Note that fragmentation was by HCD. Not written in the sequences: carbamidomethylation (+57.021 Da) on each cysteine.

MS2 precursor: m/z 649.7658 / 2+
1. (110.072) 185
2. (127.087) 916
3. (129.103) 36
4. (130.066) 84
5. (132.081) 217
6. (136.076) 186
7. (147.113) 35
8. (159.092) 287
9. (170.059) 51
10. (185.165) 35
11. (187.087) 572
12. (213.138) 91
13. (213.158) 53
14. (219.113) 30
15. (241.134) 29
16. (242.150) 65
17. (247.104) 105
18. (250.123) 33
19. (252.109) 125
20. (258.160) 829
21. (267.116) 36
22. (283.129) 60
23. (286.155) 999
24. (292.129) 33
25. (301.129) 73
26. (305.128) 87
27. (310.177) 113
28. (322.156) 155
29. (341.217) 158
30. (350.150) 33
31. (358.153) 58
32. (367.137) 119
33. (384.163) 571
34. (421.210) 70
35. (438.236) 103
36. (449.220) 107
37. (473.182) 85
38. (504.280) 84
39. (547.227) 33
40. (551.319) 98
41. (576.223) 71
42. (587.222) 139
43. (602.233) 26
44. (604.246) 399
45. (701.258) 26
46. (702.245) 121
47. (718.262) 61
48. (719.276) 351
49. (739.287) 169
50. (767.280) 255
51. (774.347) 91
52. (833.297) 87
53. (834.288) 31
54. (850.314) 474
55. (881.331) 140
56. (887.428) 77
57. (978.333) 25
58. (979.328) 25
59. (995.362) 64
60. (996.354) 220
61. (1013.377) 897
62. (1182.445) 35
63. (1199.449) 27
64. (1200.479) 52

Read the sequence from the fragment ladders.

The precursor is at m/z 649.7658, its charge is 2+, and its neutral mass is 1297.517 Da.

y-ion ladder, read starting at the C-terminus, from H2O plus a proton (19.018):
y2 247.104: +228.086 = a mass that would fit M + P, or N + N
y3 384.163: +137.059 = H
y4 547.227: +163.064 = Y
y5 604.246: +57.019 = G
y6 719.276: +115.030 = D
y7 850.314: +131.038 = M
y8 1013.377: +163.063 = Y
y9 1199.449: +186.072 = W
Beyond the last y ion, up to the whole peptide (MH+): 99.08 = V

With a proton (1.007) as the starting point, the b ladder from the N-terminus reads:
b2 286.155: +285.148 = a mass that would fit E + R, or V + W
b3 449.220: +163.065 = Y

Sequence with mass gaps: VWYMDGYH[228.086 Da].

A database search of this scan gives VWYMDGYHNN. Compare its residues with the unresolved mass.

NN weighs 228.086, for the gap of 228.086.
Whole peptide: calculated 1297.519 Da, measured 1297.517.

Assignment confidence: 99%
Interpreted peaks: b2 (286.155), y8 (1013.377), a2 (258.160), y3 (384.163), y7 (850.314), y5 (604.246), y6 (719.276), imm(W) (159.092), y8-17 (996.354), imm(Y) (136.076), imm(H) (110.072), internal WY-28 (322.156), y5-17 (587.222), internal HN (252.109), y6-17 (702.245), y3-17 (367.137), b3 (449.220), y2 (247.104), y7-17 (833.297), internal DGYH (473.182), internal YH (301.129), y8-18 (995.362), internal GYH (358.153), y9-17 (1182.445), internal WY (350.150), y4 (547.227), y9 (1199.449), y6-18 (701.258)